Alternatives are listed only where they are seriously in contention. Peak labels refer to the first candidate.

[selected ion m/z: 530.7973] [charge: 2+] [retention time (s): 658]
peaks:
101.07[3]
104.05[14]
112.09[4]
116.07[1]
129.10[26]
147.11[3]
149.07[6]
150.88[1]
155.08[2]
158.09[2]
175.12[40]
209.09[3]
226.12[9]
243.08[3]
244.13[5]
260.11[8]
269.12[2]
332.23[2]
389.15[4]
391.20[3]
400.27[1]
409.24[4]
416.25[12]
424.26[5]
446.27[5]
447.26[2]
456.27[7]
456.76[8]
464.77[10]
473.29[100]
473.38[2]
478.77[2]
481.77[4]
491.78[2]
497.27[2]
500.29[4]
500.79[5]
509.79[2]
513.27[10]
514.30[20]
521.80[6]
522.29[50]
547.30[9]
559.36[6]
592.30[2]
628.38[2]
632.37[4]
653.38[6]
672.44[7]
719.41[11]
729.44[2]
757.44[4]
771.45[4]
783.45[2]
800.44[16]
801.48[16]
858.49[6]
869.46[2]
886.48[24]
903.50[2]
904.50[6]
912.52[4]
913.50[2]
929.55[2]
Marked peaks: 101.07 [imm. Q], 104.05 [imm. M], 129.10 [y1-H2O], 147.11 [y1], 243.08 [b2-NH3], 260.11 [b2], 332.23 [y3], 389.15 [b3], 446.27 [y4], 456.27 [y8-H2O++], 456.76 [y8-NH3++], 522.29 [precursor-NH3++], 559.36 [y5], 672.44 [y6], 801.48 [y7], 912.52 [y8-NH3], 929.55 [y8]
Proposed peptides: {"MQELINKGK": "99%"}
Molecular formula: C45H81N13O14S | Monoisotopic mass: 1059.5747 Da | Error: +5.1 ppm | Share of listed intensity explained: 31% | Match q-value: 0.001 | Precursor neutral mass: 1059.580 Da

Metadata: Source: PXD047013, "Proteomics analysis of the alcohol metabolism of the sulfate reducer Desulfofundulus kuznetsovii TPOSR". The biological source of the sample is Desulfofundulus sp. TPOSR. Protein digestion was performed with trypsin. Instrument used: Orbitrap Exploris 480. Fragmentation used: HCD.